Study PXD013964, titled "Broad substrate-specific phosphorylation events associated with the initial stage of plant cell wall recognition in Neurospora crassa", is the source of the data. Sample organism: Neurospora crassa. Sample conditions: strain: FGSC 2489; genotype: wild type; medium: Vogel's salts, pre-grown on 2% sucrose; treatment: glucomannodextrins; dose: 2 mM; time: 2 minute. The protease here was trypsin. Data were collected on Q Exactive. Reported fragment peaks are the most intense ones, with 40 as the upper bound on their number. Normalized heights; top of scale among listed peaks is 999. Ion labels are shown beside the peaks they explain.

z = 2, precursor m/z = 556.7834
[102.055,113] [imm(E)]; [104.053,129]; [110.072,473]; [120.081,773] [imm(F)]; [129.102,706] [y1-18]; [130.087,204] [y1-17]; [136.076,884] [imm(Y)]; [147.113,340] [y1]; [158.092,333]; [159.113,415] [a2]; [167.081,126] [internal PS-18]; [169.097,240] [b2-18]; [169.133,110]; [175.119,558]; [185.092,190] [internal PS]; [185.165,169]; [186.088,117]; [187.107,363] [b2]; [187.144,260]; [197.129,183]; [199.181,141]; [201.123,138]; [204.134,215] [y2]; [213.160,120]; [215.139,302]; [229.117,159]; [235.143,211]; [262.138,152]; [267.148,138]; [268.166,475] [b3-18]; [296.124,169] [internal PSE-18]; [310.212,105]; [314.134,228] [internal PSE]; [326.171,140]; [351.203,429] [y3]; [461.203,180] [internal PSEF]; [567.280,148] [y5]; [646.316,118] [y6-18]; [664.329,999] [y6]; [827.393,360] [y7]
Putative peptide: VSVYPSEFGK
How sure: 99%
PTMs: none | Elemental formula: C52H77N11O16 | Monoisotopic mass: 1111.5550 Da | Precursor mass error: -2.5 ppm | Intensity explained: 66% | Cleavages seen: 7 of 9 | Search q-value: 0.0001 | Protein's organism: Neurospora crassa